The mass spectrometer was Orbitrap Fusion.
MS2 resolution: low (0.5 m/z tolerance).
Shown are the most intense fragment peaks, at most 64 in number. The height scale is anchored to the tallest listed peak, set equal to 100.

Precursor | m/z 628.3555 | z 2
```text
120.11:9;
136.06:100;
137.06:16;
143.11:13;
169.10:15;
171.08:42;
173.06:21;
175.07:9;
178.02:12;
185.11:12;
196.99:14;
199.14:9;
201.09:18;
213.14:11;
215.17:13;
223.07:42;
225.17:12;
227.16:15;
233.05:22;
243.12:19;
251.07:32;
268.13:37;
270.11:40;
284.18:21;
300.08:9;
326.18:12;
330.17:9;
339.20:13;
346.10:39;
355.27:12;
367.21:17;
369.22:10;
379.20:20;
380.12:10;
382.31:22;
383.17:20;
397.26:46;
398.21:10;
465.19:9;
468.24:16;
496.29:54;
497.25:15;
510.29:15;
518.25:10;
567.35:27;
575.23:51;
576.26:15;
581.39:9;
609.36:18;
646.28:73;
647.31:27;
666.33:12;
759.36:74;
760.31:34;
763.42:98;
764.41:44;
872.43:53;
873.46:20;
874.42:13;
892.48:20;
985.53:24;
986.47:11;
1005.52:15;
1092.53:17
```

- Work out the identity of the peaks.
  * 268.13 = y2+ +LK[Label:13C(6)15N(2)]
* 397.26 = y3+ +E
* 496.29 = y4+ +V
* 567.35 = y5+ +A
* 284.18 = y5++
* 666.33 = y6+ +V
* 763.42 = y7+ +P
* 382.31 = y7++
* 892.48 = y8+ +E
* 1005.52 = y9+ +L
* 1092.53 = y10+ +S
* 251.07 = b2+ +YS
* 379.20 = y3-H2O+
* 233.05 = b2-H2O+
* 346.10 = b3-H2O+
* 223.07 = a2+
* 465.19 = a4+
* 398.21 = y3+ isotope
* 497.25 = y4+ isotope
* 764.41 = y7+ isotope

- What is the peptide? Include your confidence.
  YSLEPVAVELK[Label:13C(6)15N(2)], confident, 99%

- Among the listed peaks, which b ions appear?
  b2.

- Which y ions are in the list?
  y2, y3, y4, y5, y6, y7, y8, y9 and y10.